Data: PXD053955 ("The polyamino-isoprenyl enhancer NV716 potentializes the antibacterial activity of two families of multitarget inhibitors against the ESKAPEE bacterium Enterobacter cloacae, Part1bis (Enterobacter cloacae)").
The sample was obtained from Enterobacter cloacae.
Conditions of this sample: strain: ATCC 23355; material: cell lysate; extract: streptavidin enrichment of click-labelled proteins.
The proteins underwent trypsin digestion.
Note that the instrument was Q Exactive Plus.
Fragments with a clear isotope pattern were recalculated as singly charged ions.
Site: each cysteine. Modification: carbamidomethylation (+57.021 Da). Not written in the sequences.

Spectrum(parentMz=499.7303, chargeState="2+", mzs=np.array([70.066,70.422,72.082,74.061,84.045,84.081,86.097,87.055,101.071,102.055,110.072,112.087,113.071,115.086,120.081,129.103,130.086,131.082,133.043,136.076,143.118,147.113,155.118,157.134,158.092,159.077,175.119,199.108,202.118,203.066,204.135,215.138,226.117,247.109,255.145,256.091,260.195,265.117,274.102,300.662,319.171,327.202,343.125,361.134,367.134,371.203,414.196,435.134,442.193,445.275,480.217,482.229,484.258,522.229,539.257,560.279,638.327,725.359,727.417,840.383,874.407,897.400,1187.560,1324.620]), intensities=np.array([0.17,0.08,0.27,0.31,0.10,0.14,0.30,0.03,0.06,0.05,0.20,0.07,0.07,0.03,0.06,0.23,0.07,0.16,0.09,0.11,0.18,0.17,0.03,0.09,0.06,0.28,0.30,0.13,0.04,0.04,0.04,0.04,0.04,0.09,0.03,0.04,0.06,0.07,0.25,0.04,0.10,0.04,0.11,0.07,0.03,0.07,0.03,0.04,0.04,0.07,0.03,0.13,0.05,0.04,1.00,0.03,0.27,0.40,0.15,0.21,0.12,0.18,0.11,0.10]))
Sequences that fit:
* TGDSVGYGSR - secure
Mods: none | Theoretical neutral mass: 997.4465 Da | Precursor mass error: -0.4 ppm
Fragment ions:
* 72.082 = Imm-V
* 74.061 = a1
* 112.087 = Imm-R-NH3
* 131.082 = a2
* 136.076 = Imm-Y
* 158.092 = y1-NH3
* 159.077 = b2
* 175.119 = y1
* 203.066 = internal-DS
* 256.091 = b3-H2O
* 274.102 = b3
* 319.171 = y3
* 343.125 = b4-H2O
* 361.134 = b4
* 442.193 = b5-H2O
* 482.229 = y4
* 522.229 = y5-NH3
* 539.257 = y5
* 638.327 = y6
* 725.359 = y7
* 840.383 = y8
* 897.400 = y9